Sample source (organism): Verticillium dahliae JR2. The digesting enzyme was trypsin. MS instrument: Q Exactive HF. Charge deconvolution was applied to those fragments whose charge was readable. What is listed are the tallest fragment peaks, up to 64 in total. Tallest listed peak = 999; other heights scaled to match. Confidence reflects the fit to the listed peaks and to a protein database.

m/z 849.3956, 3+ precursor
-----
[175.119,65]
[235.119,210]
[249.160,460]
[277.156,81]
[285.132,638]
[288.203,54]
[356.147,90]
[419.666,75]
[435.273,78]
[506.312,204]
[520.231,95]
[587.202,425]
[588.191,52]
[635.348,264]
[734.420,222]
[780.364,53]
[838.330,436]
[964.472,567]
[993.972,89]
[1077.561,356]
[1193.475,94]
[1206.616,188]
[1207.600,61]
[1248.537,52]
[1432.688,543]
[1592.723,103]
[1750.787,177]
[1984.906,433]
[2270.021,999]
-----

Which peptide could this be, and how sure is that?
{"IYPGMPHSAC[Carbamidomethyl]PEELDDVEAFLR": 0.99}

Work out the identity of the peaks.
- 175.119: y1
- 235.119: internal-PH
- 249.160: a2
- 277.156: b2
- 288.203: y2
- 356.147: internal-PEE
- 435.273: y3
- 506.312: y4
- 520.231: internal-PGMPH
- 635.348: y5
- 734.420: y6
- 964.472: y8
- 1077.561: y9
- 1206.616: y10
- 1432.688: y12
- 1592.723: y13
- 1750.787: y15
- 1984.906: y17
- 2270.021: y20

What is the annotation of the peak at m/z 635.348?
For m/z 635.348, the assignment is y5: the last 5 residues (EAFLR), charge 1+.

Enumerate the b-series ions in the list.
b2.